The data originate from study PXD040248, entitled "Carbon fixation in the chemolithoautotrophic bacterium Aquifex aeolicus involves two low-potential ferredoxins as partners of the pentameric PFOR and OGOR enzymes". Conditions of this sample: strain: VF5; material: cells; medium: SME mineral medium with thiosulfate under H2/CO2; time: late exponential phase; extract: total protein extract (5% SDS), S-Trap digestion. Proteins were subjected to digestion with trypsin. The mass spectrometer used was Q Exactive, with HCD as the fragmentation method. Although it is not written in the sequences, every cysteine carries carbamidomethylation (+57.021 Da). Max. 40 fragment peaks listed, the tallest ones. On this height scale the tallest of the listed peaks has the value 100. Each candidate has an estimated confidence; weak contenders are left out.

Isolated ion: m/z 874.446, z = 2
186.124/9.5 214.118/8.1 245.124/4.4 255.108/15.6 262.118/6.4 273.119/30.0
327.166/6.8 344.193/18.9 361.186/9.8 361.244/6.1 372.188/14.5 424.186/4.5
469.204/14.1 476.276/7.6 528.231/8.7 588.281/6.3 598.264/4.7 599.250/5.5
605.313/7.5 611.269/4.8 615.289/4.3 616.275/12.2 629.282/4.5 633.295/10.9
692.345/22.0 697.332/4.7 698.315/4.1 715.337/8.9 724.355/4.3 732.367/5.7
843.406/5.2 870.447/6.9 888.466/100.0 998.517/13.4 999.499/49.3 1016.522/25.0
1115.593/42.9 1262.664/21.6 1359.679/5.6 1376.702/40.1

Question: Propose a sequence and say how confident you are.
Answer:
- GTNVNFVQPVSEDTIK (prob. 0.99)

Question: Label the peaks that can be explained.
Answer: y8+ 888.466 | y9-NH3+ 999.499 | y10+ 1115.593 | y12+ 1376.702 | b3+ 273.119 | y9+ 1016.522 | y6+ 692.345 | y11+ 1262.664 | a4+ 344.193 | b3-H2O+ 255.108 | b4+ 372.188 | b5-NH3+ 469.204 | y9-H2O+ 998.517 | b6-NH3+ 616.275 | b6+ 633.295 | int(VNF) 361.186 | int(NV-CO) 186.124 | b7-NH3+ 715.337 | int(PVSED) 528.231 | int(NV) 214.118 | y4+ 476.276 | y5+ 605.313 | int(NF) 262.118 | y5-NH3+ 588.281 | y3+ 361.244 | b7+ 732.367 | y12-NH3+ 1359.679 | b8-NH3+ 843.406 | int(PVSEDT) 629.282 | a3+ 245.124 | b6-H2O+ 615.289

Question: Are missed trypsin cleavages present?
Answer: None present.

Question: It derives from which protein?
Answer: Diaminopimelate epimerase (dapF, O67693), residues 185 to 200.

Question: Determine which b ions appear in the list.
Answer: b3, b4, b6 and b7.